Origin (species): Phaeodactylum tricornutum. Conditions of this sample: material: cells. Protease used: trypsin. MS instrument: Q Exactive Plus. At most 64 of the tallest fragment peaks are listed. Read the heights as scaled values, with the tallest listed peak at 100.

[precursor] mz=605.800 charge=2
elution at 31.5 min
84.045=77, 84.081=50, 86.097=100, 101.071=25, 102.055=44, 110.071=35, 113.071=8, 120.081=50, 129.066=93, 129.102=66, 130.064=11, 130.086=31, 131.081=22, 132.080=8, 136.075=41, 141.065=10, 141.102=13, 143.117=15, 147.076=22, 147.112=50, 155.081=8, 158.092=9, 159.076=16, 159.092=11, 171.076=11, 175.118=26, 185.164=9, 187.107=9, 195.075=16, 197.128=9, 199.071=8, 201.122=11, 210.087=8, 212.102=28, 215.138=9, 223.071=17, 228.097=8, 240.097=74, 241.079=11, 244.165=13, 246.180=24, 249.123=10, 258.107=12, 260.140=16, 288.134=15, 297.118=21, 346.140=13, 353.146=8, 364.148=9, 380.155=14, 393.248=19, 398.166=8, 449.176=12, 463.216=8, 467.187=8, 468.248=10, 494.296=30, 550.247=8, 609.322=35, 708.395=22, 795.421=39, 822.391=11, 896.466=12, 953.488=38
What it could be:
1. EQGTSVDTFVK - confident
Monoisotopic mass: 1209.5877 Da
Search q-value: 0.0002
Taxon: Phaeodactylum tricornutum
Observed mass: 1209.585 Da
Marked peaks: imm(E-H2O) at 84.045, imm(K-NH3) at 84.081, imm(Q) at 101.071, a1 at 102.055, imm(F) at 120.081, y1-H2O at 129.102, y1-NH3 at 130.086, y1 at 147.112, b2-H2O at 240.097, b2-NH3 at 241.079, y2 at 246.180, b2 at 258.107, b3-H2O at 297.118, internal-DTF-H2O at 346.140, internal-DTF at 364.148, y3 at 393.248, b4-H2O at 398.166, internal-VDTF at 463.216, y9-H2O(2+) at 468.248, y4 at 494.296, y5 at 609.322, y6 at 708.395, y7 at 795.421, y8 at 896.466, y9 at 953.488